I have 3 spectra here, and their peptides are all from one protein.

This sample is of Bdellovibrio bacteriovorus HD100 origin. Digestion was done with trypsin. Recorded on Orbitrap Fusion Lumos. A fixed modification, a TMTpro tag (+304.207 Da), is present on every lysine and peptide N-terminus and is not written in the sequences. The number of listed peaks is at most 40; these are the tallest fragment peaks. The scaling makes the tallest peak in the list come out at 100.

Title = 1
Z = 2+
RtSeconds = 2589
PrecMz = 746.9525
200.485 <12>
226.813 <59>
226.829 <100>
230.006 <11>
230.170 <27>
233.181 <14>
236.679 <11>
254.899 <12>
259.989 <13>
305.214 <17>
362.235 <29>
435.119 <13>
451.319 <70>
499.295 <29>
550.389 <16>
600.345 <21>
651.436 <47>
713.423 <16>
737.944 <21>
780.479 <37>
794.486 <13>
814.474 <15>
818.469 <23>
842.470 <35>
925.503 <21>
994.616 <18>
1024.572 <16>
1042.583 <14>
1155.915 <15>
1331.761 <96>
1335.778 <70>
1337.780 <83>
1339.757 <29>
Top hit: GHTLETVK (99%)
Interpreted peaks: 451.319 = y1, 651.436 = y3, 780.479 = y4, 842.470 = b5, 499.295 = b2, 362.235 = b1, 737.944 = p-H2O 2+, 600.345 = b3, 925.503 = b6-H2O, 994.616 = y6, 305.214 = intact tag, 713.423 = b4, 550.389 = y2, 1024.572 = b7-H2O, 814.474 = a5, 1042.583 = b7

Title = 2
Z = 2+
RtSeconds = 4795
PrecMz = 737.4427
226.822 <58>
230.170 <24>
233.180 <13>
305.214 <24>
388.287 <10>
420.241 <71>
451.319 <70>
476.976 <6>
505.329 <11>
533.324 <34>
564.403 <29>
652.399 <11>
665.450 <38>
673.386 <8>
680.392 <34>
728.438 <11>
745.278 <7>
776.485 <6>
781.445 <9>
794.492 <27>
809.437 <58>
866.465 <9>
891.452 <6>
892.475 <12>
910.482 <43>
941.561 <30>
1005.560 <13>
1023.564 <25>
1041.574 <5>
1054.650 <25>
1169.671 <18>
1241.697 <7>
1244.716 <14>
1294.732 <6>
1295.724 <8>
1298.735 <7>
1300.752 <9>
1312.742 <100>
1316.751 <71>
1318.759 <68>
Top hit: DLFETLK (99%)
Interpreted peaks: 420.241 = b1, 451.319 = y1, 809.437 = b4, 910.482 = b5, 665.450 = y3, 680.392 = b3, 533.324 = b2, 941.561 = y5, 564.403 = y2, 794.492 = y4, 1054.650 = y6, 1023.564 = b6, 305.214 = intact tag, 1005.560 = b6-H2O, 892.475 = b5-H2O, 728.438 = p-H2O 2+, 505.329 = a2, 652.399 = a3, 776.485 = y4-H2O

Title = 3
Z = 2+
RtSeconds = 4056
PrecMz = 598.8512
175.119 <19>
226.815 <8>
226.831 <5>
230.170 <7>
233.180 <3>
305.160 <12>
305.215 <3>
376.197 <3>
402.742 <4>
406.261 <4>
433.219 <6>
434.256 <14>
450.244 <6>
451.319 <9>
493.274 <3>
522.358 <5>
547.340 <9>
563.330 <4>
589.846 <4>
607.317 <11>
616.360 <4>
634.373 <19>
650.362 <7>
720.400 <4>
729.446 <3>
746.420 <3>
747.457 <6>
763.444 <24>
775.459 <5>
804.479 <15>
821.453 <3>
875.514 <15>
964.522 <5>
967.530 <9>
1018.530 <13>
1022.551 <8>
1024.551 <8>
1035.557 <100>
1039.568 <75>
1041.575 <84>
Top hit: EISIGAFR (99%)
Interpreted peaks: 763.444 = y7, 175.119 = y1, 634.373 = b3, 875.514 = b6, 804.479 = b5, 434.256 = b1, 305.160 = y2-NH3, 547.340 = b2, 650.362 = y6, 450.244 = y4, 747.457 = b4, 433.219 = y4-NH3, 406.261 = a1, 616.360 = b3-H2O, 563.330 = y5, 589.846 = p-H2O 2+, 376.197 = y3-NH3, 305.215 = intact tag, 729.446 = b4-H2O, 746.420 = y7-NH3

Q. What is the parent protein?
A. Uncharacterized protein (Bd2223, Q6ML03).

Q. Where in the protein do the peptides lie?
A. DLFETLK (16-22), GHTLETVK (263-270), EISIGAFR (459-466).

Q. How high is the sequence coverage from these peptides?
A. They account for 23 of the protein's 529 residues (4%).